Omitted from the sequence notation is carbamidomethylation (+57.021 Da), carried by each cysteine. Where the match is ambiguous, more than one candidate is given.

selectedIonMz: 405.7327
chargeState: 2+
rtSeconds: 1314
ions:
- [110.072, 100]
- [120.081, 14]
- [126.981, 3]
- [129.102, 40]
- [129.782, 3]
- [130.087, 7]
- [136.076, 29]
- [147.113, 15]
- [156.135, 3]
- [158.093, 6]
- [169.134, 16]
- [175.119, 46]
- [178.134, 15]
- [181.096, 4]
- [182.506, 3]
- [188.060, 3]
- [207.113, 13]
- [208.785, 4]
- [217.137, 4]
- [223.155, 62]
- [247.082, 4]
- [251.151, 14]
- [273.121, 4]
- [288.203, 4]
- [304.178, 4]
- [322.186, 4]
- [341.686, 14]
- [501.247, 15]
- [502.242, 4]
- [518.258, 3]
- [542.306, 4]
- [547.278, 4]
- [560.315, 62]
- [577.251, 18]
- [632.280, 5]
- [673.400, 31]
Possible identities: {"HIANSIR": "98%"}
Calculated mass: 809.4508 Da
Backbone bonds with an ion: 5 of 6
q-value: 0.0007
Taxon: Homo sapiens
Observed mass: 809.451 Da
Peak identities: {"110.072": "immonium H", "158.093": "y1-NH3", "175.119": "y1", "223.155": "a2", "251.151": "b2", "273.121": "int(ANS)", "288.203": "y2", "304.178": "b3-H2O", "322.186": "b3", "542.306": "y5-H2O", "560.315": "y5", "673.400": "y6"}

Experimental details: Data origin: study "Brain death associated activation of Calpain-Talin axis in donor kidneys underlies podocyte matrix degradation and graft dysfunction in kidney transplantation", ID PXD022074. Sample source (organism): Homo sapiens. Sample details: run type: fraction series; material: kidney cortex biopsy, pooled; fraction: gel slice 07. The protease here was trypsin. These spectra were measured on Q Exactive HF.